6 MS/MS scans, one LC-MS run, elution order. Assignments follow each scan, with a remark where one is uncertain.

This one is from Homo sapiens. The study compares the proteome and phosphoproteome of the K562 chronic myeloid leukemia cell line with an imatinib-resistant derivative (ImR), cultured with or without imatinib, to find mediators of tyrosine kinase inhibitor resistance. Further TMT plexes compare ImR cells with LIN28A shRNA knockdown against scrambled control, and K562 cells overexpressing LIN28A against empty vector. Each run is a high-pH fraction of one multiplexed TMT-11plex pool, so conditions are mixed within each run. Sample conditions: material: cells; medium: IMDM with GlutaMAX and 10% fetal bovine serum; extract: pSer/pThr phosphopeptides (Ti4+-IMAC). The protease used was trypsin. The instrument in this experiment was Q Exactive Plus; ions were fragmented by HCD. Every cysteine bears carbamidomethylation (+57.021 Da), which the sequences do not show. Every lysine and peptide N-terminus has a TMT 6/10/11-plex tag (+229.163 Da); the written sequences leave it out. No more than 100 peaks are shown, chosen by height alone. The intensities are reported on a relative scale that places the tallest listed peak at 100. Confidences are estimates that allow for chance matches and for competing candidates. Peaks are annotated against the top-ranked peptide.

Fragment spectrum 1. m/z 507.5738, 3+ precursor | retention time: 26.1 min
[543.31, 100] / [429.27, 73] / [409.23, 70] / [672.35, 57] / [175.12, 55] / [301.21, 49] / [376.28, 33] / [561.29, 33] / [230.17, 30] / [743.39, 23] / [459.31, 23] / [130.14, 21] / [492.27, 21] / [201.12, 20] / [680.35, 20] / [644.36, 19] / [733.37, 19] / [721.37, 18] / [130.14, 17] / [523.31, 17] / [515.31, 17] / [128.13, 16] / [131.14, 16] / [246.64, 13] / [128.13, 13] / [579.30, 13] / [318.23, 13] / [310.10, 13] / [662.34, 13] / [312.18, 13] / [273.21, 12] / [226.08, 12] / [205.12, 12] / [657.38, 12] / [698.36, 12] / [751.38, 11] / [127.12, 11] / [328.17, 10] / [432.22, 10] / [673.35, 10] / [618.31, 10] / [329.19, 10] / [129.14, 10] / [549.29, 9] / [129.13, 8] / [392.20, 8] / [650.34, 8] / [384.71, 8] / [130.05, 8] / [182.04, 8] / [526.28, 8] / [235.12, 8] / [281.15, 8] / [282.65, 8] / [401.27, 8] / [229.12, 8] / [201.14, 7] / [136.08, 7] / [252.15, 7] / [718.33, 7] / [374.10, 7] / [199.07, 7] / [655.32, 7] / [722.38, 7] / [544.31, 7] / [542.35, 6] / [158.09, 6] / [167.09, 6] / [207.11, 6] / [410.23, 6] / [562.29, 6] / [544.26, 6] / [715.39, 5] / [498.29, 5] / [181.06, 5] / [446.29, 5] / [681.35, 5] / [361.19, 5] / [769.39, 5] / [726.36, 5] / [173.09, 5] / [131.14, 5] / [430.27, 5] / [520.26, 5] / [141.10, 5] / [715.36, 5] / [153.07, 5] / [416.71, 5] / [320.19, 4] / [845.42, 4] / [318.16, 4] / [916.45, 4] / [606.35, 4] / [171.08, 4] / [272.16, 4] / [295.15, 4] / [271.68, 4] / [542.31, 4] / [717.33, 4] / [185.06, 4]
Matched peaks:
m/z 543.31: b3
m/z 429.27: b2
m/z 409.23: y3
m/z 672.35: b4
m/z 175.12: y1
m/z 301.21: b1
m/z 230.17: tag ion
m/z 743.39: b5
m/z 130.14: reporter
m/z 492.27: y4-H3PO4
m/z 680.35: y6-H3PO4
m/z 644.36: a4
m/z 130.14: reporter
m/z 515.31: a3
m/z 128.13: reporter
m/z 131.14: reporter
m/z 246.64: y4-H3PO4(2+)
m/z 128.13: reporter
m/z 579.30: y5-H3PO4
m/z 312.18: y2
m/z 273.21: a1
m/z 205.12: y3(2+)
m/z 751.38: y7-H3PO4
m/z 127.12: reporter
m/z 673.35: b4+i
m/z 129.14: reporter
m/z 129.13: reporter
m/z 392.20: y3-NH3
m/z 526.28: b3-NH3
m/z 235.12: internal-PH
m/z 401.27: a2
m/z 655.32: b4-NH3
m/z 544.31: b3+i
m/z 158.09: y1-NH3
m/z 410.23: y3+i
m/z 715.39: a5
m/z 681.35: y6-H3PO4+i
m/z 726.36: b5-NH3
m/z 173.09: internal-AT
m/z 131.14: reporter
m/z 430.27: b2+i
m/z 295.15: y2-NH3
Best candidate: AQNEATST[Phospho]PHR [firm, 98%]
Modified residues: phosphorylation on T8; Molecular formula: C56[13C]4H99N19[15N]O24P; Protein's organism: Homo sapiens

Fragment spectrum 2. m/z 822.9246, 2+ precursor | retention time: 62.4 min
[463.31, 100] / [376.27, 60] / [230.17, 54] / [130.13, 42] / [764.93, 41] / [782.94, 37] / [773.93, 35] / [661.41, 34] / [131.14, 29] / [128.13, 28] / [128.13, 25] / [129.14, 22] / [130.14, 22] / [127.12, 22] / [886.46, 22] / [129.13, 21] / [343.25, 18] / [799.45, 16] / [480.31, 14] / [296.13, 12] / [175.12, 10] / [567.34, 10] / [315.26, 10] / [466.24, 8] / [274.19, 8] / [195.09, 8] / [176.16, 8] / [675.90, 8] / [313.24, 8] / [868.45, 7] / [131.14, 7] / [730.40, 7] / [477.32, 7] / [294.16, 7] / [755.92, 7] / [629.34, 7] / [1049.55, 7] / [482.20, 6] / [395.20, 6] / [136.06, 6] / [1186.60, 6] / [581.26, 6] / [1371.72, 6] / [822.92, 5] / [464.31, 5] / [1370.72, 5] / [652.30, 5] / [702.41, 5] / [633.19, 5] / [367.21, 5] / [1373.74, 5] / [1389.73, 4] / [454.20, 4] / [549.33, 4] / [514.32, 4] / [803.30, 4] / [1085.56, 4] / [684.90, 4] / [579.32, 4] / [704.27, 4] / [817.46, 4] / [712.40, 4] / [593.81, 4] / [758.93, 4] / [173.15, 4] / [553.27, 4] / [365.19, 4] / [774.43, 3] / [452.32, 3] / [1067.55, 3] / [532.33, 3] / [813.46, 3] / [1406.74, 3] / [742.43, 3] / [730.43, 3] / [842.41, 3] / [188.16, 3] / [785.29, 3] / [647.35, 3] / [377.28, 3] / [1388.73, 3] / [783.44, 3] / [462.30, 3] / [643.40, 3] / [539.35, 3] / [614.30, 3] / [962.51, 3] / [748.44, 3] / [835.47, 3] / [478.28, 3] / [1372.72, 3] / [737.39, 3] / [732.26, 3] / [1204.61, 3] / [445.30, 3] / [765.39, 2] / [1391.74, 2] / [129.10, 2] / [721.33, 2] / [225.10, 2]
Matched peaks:
m/z 376.27: y1
m/z 230.17: tag ion
m/z 130.13: reporter
m/z 773.93: parent-H3PO4(2+)
m/z 661.41: y4
m/z 131.14: reporter
m/z 128.13: reporter
m/z 128.13: reporter
m/z 129.14: reporter
m/z 130.14: reporter
m/z 127.12: reporter
m/z 886.46: b6-H3PO4
m/z 129.13: reporter
m/z 343.25: b1
m/z 480.31: b2
m/z 567.34: b3
m/z 315.26: a1
m/z 131.14: reporter
m/z 730.40: b4
m/z 477.32: y2
m/z 822.92: parent(2+)
m/z 702.41: a4
m/z 549.33: b3-H2O
m/z 817.46: y6-H3PO4
m/z 712.40: b4-H2O
m/z 774.43: parent-H3PO4(2+)+i
m/z 452.32: a2
m/z 1067.55: y8-H3PO4
m/z 730.43: y5-H2O
m/z 377.28: y1+i
m/z 462.30: b2-H2O
m/z 643.40: y4-H2O
m/z 539.35: a3
m/z 748.44: y5
m/z 1204.61: y9-H3PO4
Best candidate: LHSYS[Phospho]SPSTK [tentative, 60%]; LHS[Phospho]YSSPSTK [speculative, 25%]; LHSYSS[Phospho]PSTK [speculative, 15%]
Protein's organism: Homo sapiens

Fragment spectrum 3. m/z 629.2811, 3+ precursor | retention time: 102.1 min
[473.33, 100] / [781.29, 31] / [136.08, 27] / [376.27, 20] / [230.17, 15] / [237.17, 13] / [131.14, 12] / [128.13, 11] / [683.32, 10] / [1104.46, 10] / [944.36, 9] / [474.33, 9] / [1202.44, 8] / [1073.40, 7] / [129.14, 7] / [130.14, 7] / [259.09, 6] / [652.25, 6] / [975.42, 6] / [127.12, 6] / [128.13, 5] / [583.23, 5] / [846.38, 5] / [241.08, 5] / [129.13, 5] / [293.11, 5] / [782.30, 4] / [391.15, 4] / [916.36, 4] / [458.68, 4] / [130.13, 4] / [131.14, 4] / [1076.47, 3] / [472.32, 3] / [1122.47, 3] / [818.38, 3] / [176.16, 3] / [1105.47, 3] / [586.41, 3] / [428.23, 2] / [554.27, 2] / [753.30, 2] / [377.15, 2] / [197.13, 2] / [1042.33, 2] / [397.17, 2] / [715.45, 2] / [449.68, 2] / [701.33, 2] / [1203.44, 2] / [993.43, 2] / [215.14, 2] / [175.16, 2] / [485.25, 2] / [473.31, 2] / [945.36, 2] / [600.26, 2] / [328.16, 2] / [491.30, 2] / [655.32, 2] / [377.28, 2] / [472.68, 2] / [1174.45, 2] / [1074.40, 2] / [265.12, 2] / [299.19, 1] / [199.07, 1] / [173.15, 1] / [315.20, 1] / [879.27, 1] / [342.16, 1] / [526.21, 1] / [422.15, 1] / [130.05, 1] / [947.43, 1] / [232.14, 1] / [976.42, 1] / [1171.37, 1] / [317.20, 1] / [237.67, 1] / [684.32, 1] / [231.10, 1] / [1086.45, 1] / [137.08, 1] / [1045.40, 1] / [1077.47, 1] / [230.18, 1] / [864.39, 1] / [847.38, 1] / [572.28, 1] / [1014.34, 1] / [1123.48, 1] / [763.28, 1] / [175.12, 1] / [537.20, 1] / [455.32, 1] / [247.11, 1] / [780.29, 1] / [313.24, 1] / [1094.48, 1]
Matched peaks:
m/z 473.33: y2
m/z 781.29: b5-H3PO4
m/z 136.08: Y immonium
m/z 376.27: y1
m/z 230.17: tag ion
m/z 237.17: y2(2+)
m/z 131.14: reporter
m/z 128.13: reporter
m/z 944.36: b6-H3PO4
m/z 474.33: y2+i
m/z 1202.44: b8-H3PO4
m/z 1073.40: b7-H3PO4
m/z 129.14: reporter
m/z 130.14: reporter
m/z 259.09: internal-EE
m/z 652.25: b4-H3PO4
m/z 127.12: reporter
m/z 128.13: reporter
m/z 583.23: b3
m/z 241.08: internal-EE-H2O
m/z 129.13: reporter
m/z 293.11: internal-EY
m/z 782.30: b5-H3PO4+i
m/z 130.13: reporter
m/z 131.14: reporter
m/z 586.41: y3
m/z 428.23: b2-H3PO4
m/z 1042.33: b6
m/z 397.17: b1
m/z 715.45: y4
m/z 1203.44: b8-H3PO4+i
m/z 485.25: b3-H3PO4
m/z 945.36: b6-H3PO4+i
m/z 377.28: y1+i
m/z 1074.40: b7-H3PO4+i
m/z 265.12: internal-EY-CO
m/z 879.27: b5
m/z 526.21: b2
m/z 422.15: internal-EYE
m/z 1171.37: b7
m/z 237.67: y2(2+)+i
m/z 231.10: internal-EE-CO
m/z 137.08: Y immonium+i
m/z 1014.34: a6
m/z 455.32: y2-H2O
Best candidate: S[Phospho]EGS[Phospho]EYEEIPK [good, 90%]; S[Phospho]EGS[Phospho]EYEELPK [speculative, 5%]
Modified residues: phosphorylation on S1 and phosphorylation on S4; Molecular formula: C70[13C]8H124N14[15N]2O33P2; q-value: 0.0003

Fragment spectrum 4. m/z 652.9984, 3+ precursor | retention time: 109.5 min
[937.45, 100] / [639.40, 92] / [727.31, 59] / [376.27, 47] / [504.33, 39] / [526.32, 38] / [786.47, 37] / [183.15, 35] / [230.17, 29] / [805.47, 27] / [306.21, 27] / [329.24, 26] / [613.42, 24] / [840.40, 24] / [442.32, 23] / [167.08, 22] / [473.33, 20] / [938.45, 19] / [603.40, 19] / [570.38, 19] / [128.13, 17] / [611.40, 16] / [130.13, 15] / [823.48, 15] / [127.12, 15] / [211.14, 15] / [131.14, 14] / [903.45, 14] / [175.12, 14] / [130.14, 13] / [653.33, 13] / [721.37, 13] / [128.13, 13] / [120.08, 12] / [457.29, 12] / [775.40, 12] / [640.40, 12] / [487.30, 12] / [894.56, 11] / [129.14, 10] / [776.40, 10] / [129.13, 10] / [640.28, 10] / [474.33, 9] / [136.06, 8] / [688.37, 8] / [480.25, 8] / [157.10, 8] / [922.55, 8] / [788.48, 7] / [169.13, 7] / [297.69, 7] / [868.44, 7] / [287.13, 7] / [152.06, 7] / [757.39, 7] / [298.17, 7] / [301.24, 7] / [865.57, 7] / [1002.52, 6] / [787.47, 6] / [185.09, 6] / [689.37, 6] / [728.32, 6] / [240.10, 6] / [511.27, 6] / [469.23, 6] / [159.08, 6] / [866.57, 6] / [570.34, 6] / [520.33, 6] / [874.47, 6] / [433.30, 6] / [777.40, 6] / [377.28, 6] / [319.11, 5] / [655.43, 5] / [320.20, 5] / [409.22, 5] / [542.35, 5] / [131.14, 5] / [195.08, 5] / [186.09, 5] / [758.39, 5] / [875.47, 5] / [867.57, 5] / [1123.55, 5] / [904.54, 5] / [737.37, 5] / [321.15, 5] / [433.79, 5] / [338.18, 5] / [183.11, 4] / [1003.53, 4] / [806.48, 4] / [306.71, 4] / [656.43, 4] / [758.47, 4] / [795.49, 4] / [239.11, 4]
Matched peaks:
m/z 937.45: y8
m/z 639.40: b4-H3PO4
m/z 727.31: y6
m/z 526.32: b3-H3PO4
m/z 230.17: tag ion
m/z 329.24: b1
m/z 840.40: y7
m/z 938.45: y8+i
m/z 128.13: reporter
m/z 130.13: reporter
m/z 823.48: b6-H3PO4
m/z 127.12: reporter
m/z 131.14: reporter
m/z 903.45: b6-H2O
m/z 175.12: y1
m/z 130.14: reporter
m/z 128.13: reporter
m/z 457.29: b2
m/z 640.40: b4-H3PO4+i
m/z 129.14: reporter
m/z 129.13: reporter
m/z 640.28: y5
m/z 480.25: y4
m/z 922.55: b7-H3PO4
m/z 298.17: internal-LPS
m/z 301.24: a1
m/z 1002.52: b7-H2O
m/z 728.32: y6+i
m/z 469.23: y8(2+)
m/z 319.11: internal-SCA
m/z 409.22: y3
m/z 131.14: reporter
m/z 1123.55: y10
m/z 737.37: b4
m/z 321.15: y2-NH3
m/z 338.18: y2
m/z 1003.53: b7-H2O+i
Best candidate: VQS[Phospho]LPSVPLSCAAYR [firm, 99%]
Modified residues: phosphorylation on S3; Molecular formula: C80[13C]4H139N21[15N]O27PS; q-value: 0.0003; Protein's organism: Homo sapiens

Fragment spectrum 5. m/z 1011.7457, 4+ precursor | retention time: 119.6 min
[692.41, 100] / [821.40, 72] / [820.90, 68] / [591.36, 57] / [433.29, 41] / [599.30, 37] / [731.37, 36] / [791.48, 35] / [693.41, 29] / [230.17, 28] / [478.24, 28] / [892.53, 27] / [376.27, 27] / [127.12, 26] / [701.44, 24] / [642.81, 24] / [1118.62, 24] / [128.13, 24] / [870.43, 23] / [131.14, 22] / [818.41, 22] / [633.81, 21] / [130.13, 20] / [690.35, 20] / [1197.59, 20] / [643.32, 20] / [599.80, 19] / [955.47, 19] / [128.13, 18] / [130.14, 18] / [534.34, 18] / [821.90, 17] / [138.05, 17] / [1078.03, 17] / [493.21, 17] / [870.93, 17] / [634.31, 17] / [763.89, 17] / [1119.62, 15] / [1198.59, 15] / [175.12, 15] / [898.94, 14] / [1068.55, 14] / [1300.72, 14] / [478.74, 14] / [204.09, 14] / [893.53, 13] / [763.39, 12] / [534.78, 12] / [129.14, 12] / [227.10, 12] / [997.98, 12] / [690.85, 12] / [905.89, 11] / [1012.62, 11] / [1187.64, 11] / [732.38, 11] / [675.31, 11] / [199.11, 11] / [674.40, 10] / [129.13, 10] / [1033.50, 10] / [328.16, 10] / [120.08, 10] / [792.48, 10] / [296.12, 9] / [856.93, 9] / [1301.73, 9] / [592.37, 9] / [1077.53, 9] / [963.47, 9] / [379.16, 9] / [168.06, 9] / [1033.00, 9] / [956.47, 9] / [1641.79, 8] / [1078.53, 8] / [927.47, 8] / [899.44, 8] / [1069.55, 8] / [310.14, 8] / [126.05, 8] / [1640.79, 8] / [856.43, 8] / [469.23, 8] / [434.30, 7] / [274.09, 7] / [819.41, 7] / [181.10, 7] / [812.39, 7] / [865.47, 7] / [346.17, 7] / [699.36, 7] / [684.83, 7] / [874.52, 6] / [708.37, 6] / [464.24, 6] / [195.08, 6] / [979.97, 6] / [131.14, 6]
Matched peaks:
m/z 692.41: y5
m/z 821.40: b13(2+)+i
m/z 820.90: b13(2+)
m/z 591.36: y4
m/z 433.29: y2
m/z 599.30: b9(2+)
m/z 731.37: b5
m/z 791.48: y6
m/z 693.41: y5+i
m/z 230.17: tag ion
m/z 478.24: b7(2+)
m/z 892.53: y7
m/z 376.27: y1
m/z 127.12: reporter
m/z 642.81: b10(2+)
m/z 1118.62: y9
m/z 128.13: reporter
m/z 870.43: b14(2+)
m/z 131.14: reporter
m/z 818.41: b6
m/z 633.81: b10-H2O(2+)
m/z 130.13: reporter
m/z 690.35: b11-H2O(2+)
m/z 1197.59: b9
m/z 643.32: b10(2+)+i
m/z 599.80: b9(2+)+i
m/z 955.47: b7
m/z 128.13: reporter
m/z 130.14: reporter
m/z 534.34: y3
m/z 821.90: b13(2+)+2i
m/z 1078.03: b19(2+)+i
m/z 493.21: internal-PTFM[Oxidation]
m/z 870.93: b14(2+)+i
m/z 634.31: b10-H2O(2+)+i
m/z 763.89: b12(2+)+i
m/z 1119.62: y9+i
m/z 1198.59: b9+i
m/z 898.94: b15(2+)
m/z 1068.55: b8
m/z 1300.72: y11-H3PO4
m/z 478.74: b7(2+)+i
m/z 893.53: y7+i
m/z 763.39: b12(2+)
m/z 534.78: b8(2+)
m/z 129.14: reporter
m/z 227.10: internal-PE
m/z 997.98: b17-NH3(2+)
m/z 690.85: b11-H2O(2+)+i
m/z 1187.64: y10-H3PO4
m/z 732.38: b5+i
m/z 199.11: internal-PT
m/z 674.40: y5-H2O
m/z 129.13: reporter
m/z 1033.50: b18-H2O(2+)+i
m/z 328.16: internal-PTF-H2O
m/z 120.08: F immonium
m/z 792.48: y6+i
m/z 1301.73: y11-H3PO4+i
m/z 592.37: y4+i
m/z 1077.53: b19(2+)
m/z 1033.00: b18-H2O(2+)
m/z 956.47: b7+i
m/z 1641.79: b13+i
m/z 1078.53: b19(2+)+2i
m/z 927.47: a7
m/z 899.44: b15(2+)+i
m/z 1069.55: b8+i
m/z 1640.79: b13
m/z 469.23: b7-H2O(2+)
m/z 434.30: y2+i
m/z 819.41: b6+i
m/z 181.10: internal-PT-H2O
m/z 812.39: b13-NH3(2+)
m/z 346.17: internal-PTF
m/z 699.36: b11(2+)
m/z 874.52: y7-H2O
m/z 131.14: reporter
Best candidate: GISEDSHLESLQDVGQSAAPTFM[Oxidation]IS[Phospho]PETVTGTGK [good, 95%]
Modified residues: oxidation on M23 and phosphorylation on S25; Molecular formula: C164[13C]8H278N41[15N]2O64PS; Protein's organism: Homo sapiens

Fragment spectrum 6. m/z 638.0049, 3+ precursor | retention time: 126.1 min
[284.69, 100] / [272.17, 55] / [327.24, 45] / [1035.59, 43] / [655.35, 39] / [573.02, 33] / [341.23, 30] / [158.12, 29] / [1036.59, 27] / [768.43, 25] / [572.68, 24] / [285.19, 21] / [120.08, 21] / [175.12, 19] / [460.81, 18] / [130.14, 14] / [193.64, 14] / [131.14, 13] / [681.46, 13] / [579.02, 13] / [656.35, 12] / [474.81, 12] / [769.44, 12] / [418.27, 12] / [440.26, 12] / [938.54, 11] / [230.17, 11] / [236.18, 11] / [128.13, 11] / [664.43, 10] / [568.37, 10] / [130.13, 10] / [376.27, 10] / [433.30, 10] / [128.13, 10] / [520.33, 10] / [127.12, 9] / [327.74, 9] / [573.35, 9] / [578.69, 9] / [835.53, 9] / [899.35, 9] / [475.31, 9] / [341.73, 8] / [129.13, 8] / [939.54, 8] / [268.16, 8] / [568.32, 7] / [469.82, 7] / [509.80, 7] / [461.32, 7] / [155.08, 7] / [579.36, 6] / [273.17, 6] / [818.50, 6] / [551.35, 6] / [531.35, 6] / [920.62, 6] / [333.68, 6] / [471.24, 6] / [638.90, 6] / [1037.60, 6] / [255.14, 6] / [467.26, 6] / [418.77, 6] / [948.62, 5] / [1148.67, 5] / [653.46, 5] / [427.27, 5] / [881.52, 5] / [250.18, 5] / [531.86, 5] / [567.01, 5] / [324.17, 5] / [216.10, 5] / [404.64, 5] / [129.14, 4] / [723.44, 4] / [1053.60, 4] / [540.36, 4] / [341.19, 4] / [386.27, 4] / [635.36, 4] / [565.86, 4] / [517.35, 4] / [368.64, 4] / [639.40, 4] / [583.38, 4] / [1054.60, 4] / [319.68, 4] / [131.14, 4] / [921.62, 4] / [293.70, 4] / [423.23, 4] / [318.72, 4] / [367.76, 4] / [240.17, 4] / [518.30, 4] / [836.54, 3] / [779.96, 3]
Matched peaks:
m/z 284.69: b3-H3PO4(2+)
m/z 272.17: y2
m/z 1035.59: y10-H3PO4
m/z 655.35: y6-H3PO4
m/z 341.23: b4-H3PO4(2+)
m/z 1036.59: y10-H3PO4+i
m/z 768.43: y7-H3PO4
m/z 285.19: b3-H3PO4(2+)+i
m/z 175.12: y1
m/z 130.14: reporter
m/z 193.64: b1(2+)
m/z 131.14: reporter
m/z 681.46: b4-H3PO4
m/z 656.35: y6-H3PO4+i
m/z 474.81: b7-H3PO4(2+)
m/z 769.44: y7-H3PO4+i
m/z 418.27: b6-H3PO4(2+)
m/z 440.26: y4-H3PO4
m/z 938.54: y9-H3PO4
m/z 230.17: tag ion
m/z 128.13: reporter
m/z 568.37: b3-H3PO4
m/z 130.13: reporter
m/z 128.13: reporter
m/z 127.12: reporter
m/z 835.53: b6-H3PO4
m/z 475.31: b7-H3PO4(2+)+i
m/z 341.73: b4-H3PO4(2+)+i
m/z 129.13: reporter
m/z 939.54: y9-H3PO4+i
m/z 268.16: internal-LPG
m/z 568.32: y5-H3PO4
m/z 155.08: internal-PG
m/z 273.17: y2+i
m/z 531.35: b8-H3PO4(2+)
m/z 333.68: b3(2+)
m/z 1037.60: y10-H3PO4+2i
m/z 255.14: y2-NH3
m/z 467.26: b6(2+)
m/z 418.77: b6-H3PO4(2+)+i
m/z 948.62: b7-H3PO4
m/z 1148.67: y11-H3PO4
m/z 881.52: y8-H3PO4
m/z 250.18: b2(2+)
m/z 531.86: b8-H3PO4(2+)+i
m/z 216.10: internal-SQ
m/z 129.14: reporter
m/z 341.19: y3-H3PO4
m/z 386.27: b1
m/z 131.14: reporter
m/z 518.30: y10-H3PO4(2+)
m/z 836.54: b6-H3PO4+i
Best candidate: RLS[Phospho]LPGLLSQVS[Phospho]PR [firm, 99%]
Modified residues: phosphorylation on S3 and phosphorylation on S12; Molecular formula: C75[13C]4H141N22[15N]O27P2; Protein's organism: Homo sapiens